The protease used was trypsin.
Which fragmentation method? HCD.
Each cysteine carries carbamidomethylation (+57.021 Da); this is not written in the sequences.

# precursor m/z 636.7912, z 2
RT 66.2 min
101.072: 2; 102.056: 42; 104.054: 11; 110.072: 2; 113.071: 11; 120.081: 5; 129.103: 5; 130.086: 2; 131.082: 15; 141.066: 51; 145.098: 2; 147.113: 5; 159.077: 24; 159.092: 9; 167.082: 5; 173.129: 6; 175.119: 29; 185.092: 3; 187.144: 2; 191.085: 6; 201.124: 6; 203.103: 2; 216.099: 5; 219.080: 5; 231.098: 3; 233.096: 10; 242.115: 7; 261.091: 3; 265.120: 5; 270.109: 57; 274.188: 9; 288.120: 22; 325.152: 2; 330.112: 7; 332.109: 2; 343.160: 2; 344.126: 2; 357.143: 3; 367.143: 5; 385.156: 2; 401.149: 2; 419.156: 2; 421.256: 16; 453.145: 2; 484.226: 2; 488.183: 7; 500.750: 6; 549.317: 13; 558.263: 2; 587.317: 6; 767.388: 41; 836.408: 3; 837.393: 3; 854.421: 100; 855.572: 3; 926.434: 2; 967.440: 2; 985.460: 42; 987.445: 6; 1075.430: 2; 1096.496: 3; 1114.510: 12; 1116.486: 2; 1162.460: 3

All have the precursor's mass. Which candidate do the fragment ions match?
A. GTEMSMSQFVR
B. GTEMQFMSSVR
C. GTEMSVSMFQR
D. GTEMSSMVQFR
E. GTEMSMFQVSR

A.

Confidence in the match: confident, 99%
Assignments: [(101.072, "Q immonium"), (102.056, "E immonium"), (104.054, "M immonium"), (120.081, "F immonium"), (131.082, "a2"), (141.066, "b2-H2O"), (159.077, "b2"), (175.119, "y1"), (191.085, "internal-MS-CO"), (203.103, "internal-TE-CO"), (216.099, "internal-SQ"), (219.080, "internal-MS"), (231.098, "internal-TE"), (233.096, "internal-EM-CO"), (261.091, "internal-EM"), (270.109, "b3-H2O"), (274.188, "y2"), (288.120, "b3"), (401.149, "b4-H2O"), (419.156, "b4"), (421.256, "y3"), (484.226, "y8-H2O^2"), (488.183, "b5-H2O"), (549.317, "y4"), (767.388, "y6"), (836.408, "y7-H2O"), (837.393, "y7-NH3"), (854.421, "y7"), (985.460, "y8"), (1096.496, "y9-H2O"), (1114.510, "y9")]